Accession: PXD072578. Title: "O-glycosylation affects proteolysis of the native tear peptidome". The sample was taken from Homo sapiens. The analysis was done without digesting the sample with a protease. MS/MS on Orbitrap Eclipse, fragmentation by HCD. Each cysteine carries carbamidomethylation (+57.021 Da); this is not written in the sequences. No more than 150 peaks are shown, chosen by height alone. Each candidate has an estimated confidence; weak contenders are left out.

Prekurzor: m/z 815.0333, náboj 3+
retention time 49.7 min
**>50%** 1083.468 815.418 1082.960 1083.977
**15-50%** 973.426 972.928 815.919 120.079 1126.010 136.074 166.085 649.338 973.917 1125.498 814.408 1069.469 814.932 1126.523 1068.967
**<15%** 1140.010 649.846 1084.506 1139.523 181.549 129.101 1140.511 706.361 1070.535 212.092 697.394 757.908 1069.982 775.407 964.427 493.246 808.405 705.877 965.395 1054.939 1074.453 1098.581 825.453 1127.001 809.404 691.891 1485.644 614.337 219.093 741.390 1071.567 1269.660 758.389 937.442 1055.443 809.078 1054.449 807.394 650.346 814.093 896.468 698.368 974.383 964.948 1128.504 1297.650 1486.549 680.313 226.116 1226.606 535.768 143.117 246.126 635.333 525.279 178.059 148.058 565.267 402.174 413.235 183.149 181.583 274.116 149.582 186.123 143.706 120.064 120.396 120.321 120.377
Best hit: SGYNTRATNYNAGDRSTDYGIF
Assignment confidence: fairly high
Not ruled out: none found
PTMs: none | Intensity explained: 38% | Cleavages seen: 6 of 21 | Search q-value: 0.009 | Protein: Lysozyme C (LYZ, P61626) | Observed mass: 2442.078 Da
Fragment matches: 166.085: y(1) +F | 1128.504: b(10) | 1485.644: b(14) | 972.928: b(18)^2+ | 1054.449: b(19)^2+ +Y | 1082.960: b(20)^2+ +G | 1139.523: b(21)^2+ +I | 964.427: b(18)-NH3^2+ | 1074.453: b(20)-NH3^2+ | 120.079: F immonium | 136.074: Y immonium | 973.426: b(18)^2+ 13C | 1083.468: b(20)^2+ 13C | 1083.977: b(20)^2+ 13C2